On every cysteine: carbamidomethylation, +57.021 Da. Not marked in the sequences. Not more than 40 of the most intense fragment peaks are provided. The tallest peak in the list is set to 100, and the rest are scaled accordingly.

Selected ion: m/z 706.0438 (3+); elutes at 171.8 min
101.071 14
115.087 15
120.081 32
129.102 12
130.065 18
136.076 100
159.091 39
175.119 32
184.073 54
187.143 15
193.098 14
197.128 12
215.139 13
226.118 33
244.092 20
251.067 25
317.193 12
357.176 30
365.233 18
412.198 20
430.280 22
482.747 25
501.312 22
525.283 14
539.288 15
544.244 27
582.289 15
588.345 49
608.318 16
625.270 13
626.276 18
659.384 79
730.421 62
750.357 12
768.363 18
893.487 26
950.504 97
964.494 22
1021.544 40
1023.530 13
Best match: QDLPQWLTLAGYAASAIAAR - 99%
PTMs: none | Chemical formula: C96H150N26O28 | Monoisotopic mass: 2115.1113 Da | Cleavages seen: 14 of 19 | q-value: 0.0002 | Source protein: Uncharacterized protein (D9Q98_005070, A0A9D4TNL1) | Organism: Chlorella vulgaris
Ions assigned: y1 (175.119), y3 (317.193), y4 (430.280), y5 (501.312), y6 (588.345), y7 (659.384), y8 (730.421), y9 (893.487), y10 (950.504), y11 (1021.544), b2 (244.092), b3 (357.176), b5 (582.289), b6 (768.363), b6-H2O (750.357), b8-H2O (964.494), a1 (101.071), int(LT-CO) (187.143), int(LT-H2O) (197.128), int(LT) (215.139), int(PQ) (226.118), int(PQW) (412.198), int(LPQW) (525.283), immonium Y (136.076), immonium W (159.091)

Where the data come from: Sample species: Chlorella vulgaris. Recorded for this sample: material: whole cells; treatment: spark discharge; extract: pellet; time: directly processed. The sample was digested using trypsin. Acquired on Q Exactive with HCD.